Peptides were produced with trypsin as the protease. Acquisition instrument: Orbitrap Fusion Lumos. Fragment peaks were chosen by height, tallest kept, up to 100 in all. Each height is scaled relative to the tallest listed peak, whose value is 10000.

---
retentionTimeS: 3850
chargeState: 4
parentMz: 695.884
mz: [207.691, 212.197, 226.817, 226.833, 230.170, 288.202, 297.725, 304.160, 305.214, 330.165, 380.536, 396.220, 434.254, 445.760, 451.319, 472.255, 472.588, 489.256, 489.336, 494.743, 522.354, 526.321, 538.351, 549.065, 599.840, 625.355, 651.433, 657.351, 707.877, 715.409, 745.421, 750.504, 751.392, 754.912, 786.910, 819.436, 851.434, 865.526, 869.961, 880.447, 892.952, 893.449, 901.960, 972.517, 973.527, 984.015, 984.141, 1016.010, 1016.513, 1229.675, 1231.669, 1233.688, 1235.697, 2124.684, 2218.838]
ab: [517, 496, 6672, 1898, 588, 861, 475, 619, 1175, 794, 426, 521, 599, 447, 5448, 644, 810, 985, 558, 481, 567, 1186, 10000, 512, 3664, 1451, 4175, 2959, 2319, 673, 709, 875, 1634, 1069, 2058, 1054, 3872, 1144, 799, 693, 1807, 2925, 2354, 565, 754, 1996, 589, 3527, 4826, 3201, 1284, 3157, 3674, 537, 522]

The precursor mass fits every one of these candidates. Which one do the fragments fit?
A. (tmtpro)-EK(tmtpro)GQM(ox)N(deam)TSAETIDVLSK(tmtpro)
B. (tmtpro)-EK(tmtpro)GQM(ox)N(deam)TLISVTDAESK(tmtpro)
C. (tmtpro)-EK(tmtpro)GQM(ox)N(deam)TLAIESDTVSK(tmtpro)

A, sequence (tmtpro)-EK(tmtpro)GQM(ox)N(deam)TSAETIDVLSK(tmtpro).

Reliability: 98%
Annotated peaks: {"451.319": "y1", "538.351": "y2", "651.433": "y3", "750.504": "y4", "865.526": "y5", "434.254": "b1", "526.321": "b4^2", "599.840": "b5^2", "657.351": "b6^2", "707.877": "b7^2", "751.392": "b8^2", "786.910": "b9^2", "851.434": "b10^2", "901.960": "b11^2", "1016.010": "b13^2", "892.952": "b11-H2O^2", "893.449": "b11-NH3^2", "330.165": "internal-TID", "305.214": "tag ion", "1016.513": "b13^2 13C"}